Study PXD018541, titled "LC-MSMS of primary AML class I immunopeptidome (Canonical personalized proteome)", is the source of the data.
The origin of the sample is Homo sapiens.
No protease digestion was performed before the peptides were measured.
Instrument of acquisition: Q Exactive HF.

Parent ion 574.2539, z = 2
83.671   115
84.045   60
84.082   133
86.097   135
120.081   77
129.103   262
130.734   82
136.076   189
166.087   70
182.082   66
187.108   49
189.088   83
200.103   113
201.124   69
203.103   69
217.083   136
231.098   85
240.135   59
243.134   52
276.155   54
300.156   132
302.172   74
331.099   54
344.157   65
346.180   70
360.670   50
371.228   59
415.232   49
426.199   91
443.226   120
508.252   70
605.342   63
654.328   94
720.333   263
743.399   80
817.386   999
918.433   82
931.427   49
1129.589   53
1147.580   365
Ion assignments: 166.087: y1 | 508.252: y4 | 720.333: y6 | 360.670: y6++ | 817.386: y7 | 931.427: y8 | 217.083: b2 | 189.088: a2 | 84.045: imm E-H2O | 120.081: imm F
Proposed sequence: SENPPDGERF
Confidence: very high, 99%
Runners-up: none close
Mods: none | Precursor error: -0.8 ppm | Explained intensity: 38% | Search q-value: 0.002 | From protein: THO complex subunit 1 (THOC1, Q96FV9) | Location: 365-374 | Order taken from the database: S1-E2, P5-D6, G7-R9